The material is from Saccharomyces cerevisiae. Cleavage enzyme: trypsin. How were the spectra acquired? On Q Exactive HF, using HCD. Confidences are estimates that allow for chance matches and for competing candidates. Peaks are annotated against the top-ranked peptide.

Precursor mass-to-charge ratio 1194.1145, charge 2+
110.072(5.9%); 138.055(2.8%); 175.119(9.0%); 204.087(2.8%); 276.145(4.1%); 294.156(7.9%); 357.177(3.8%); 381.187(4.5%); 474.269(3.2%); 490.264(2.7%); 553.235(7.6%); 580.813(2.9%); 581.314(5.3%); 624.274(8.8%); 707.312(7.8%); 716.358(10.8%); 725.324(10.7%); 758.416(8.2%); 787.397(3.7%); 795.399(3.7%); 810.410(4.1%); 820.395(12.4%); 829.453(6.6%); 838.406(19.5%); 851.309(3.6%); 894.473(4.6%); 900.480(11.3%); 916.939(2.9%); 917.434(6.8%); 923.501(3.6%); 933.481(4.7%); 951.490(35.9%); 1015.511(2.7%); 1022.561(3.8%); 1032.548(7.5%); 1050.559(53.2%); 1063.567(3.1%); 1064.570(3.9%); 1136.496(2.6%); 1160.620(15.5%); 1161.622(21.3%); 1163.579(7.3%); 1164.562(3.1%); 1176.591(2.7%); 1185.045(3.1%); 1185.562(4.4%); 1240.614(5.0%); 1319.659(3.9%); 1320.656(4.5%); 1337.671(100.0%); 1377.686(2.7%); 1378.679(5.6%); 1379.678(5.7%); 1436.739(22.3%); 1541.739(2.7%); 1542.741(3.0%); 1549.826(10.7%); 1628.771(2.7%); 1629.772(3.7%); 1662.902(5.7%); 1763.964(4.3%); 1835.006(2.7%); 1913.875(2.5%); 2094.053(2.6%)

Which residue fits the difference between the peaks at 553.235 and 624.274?
Delta = 71.039; match: alanine (A) (residue mass 71.037).

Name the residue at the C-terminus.
Arginine [R].

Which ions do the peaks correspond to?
{"175.119": "y1 +R", "490.264": "y4 +TVD", "716.358": "y6 +PE", "787.397": "y7 +A", "900.480": "y8 +L", "1015.511": "y9 +D", "1240.614": "y11 +PQ", "1337.671": "y12 +P", "1436.739": "y13 +V", "1549.826": "y14 +I", "1662.902": "y15 +L", "1763.964": "y16 +T", "1835.006": "y17 +A", "2094.053": "y20 +SGD", "294.156": "b3 +GVH", "381.187": "b4 +S", "553.235": "b6 +GD", "624.274": "b7 +A", "725.324": "b8 +T", "838.406": "b9 +L", "951.490": "b10 +I", "1050.559": "b11 +V", "1319.659": "y12-18", "1320.656": "y12-17", "276.145": "b3-18", "707.312": "b8-18", "820.395": "b9-18", "933.481": "b10-18", "1032.548": "b11-18", "810.410": "a9", "923.501": "a10", "1022.561": "a11", "357.177": "internal-QDL", "110.072": "immonium H"}

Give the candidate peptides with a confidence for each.
GVHSGDATLIVPPQDLAPETVDR, probability 99%

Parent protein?
Multifunctional protein URA2 (URA2, P07259), residues 1206 to 1228.

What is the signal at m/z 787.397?
At m/z 787.397: y7, corresponding to the last 7 residues (APETVDR), charge 1+.

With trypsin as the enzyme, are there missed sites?
No missed cleavages.

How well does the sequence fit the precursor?
Theory gives m/z 1194.1137; the error is then +0.7 ppm.